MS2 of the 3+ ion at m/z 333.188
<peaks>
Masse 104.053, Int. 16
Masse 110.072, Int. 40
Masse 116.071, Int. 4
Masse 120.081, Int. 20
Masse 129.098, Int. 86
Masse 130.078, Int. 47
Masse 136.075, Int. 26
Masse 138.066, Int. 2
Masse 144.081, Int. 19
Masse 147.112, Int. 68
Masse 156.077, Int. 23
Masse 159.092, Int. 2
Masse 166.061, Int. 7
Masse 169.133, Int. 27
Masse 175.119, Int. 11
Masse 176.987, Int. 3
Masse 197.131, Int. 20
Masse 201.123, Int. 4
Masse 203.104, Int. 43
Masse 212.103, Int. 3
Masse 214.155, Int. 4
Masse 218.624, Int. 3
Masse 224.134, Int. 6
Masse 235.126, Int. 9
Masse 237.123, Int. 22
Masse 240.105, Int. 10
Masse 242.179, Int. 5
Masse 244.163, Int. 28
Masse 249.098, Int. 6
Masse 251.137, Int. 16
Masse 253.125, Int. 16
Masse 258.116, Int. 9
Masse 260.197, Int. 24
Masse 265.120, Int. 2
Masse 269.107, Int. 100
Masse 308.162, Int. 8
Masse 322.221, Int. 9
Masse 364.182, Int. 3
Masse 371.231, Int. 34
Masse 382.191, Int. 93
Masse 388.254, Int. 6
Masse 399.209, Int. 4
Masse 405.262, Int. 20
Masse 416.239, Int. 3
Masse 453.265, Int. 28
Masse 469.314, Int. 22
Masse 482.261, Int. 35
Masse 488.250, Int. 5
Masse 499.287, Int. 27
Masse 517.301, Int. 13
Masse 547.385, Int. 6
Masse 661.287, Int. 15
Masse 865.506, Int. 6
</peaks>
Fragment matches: 147.112 y1; 260.197 y2; 388.254 y3; 517.301 y4; 269.107 b2; 382.191 b3; 371.231 y3-NH3; 499.287 y4-H2O; 364.182 b3-H2O; 104.053 imm(M); 110.072 imm(H)
Proposed sequence: MHIVEQLK
Match confidence: 0.99
Elemental formula: C44H76N12O12S
Calculated monoisotopic mass: 996.5426 Da
Explained intensity: 40%
Bond coverage: 6 of 7
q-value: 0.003
Precursor neutral mass: 996.542 Da
Specificity: one end was not made by the enzyme
Order not fixed by the main ion series: M1-H2

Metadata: Digestion protease: trypsin.